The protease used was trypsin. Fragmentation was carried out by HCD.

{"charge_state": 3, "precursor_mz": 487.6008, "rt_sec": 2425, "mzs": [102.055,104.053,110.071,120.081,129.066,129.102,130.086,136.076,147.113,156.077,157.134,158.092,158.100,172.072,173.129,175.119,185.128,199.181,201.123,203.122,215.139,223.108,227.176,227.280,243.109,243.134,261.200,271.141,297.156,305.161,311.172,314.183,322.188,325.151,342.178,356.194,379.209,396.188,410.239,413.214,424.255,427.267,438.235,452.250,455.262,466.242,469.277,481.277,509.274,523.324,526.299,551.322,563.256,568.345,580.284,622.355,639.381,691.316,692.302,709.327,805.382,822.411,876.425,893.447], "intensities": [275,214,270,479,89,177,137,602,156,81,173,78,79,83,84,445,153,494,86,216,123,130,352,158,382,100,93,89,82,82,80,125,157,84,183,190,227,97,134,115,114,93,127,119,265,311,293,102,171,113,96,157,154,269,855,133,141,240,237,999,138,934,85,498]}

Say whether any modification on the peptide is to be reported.
No reportable modification.

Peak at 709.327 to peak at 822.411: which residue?
Measured gap 113.084 versus residue mass 113.084: a match to leucine or isoleucine (L/I).

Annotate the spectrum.
175.119 → y1 +R
322.188 → y2 +F
379.209 → y3 +G
466.242 → y4 +S
580.284 → y5 +N
709.327 → y6 +E
822.411 → y7 +L
893.447 → y8 +A
227.176 → b2 +IL
469.277 → b5 +AGN
568.345 → b6 +V
639.381 → b7 +A
158.092 → y1-NH3
305.161 → y2-NH3
563.256 → y5-NH3
691.316 → y6-H2O
692.302 → y6-NH3
805.382 → y7-NH3
876.425 → y8-NH3
452.250 → b5-NH3
551.322 → b6-NH3
622.355 → b7-NH3
199.181 → a2
129.066 → int. AG
157.134 → int. LA-CO
172.072 → int. GN
185.128 → int. LA
215.139 → int. LE-CO
243.109 → int. AGN
243.134 → int. LE
271.141 → int. GNV
342.178 → int. AGNV
356.194 → int. LAGN
102.055 → imm. E
120.081 → imm. F

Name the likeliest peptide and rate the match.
{"ILAGNVALENSGFR": "almost certain"}